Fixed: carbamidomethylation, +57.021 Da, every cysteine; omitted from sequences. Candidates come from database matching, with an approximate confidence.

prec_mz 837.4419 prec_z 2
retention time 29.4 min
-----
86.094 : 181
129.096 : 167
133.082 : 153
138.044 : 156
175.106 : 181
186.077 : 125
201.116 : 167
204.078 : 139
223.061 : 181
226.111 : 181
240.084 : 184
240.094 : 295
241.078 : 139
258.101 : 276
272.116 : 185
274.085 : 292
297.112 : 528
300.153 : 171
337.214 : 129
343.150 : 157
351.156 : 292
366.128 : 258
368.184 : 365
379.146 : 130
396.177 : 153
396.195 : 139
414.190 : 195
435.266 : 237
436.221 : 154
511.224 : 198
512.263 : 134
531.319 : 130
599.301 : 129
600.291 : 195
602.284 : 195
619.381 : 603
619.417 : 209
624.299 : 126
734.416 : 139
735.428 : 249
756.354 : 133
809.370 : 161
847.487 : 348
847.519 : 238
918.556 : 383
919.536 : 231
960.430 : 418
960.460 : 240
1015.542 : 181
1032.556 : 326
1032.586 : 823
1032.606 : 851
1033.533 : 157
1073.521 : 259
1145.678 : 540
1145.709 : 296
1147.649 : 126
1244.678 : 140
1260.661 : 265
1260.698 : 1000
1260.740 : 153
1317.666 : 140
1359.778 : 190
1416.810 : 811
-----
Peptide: unidentified
Measured neutral mass: 1672.869 Da

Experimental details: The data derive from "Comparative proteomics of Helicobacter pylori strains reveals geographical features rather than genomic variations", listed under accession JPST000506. Conditions of this sample: organism: Helicobacter pylori. Protease: trypsin.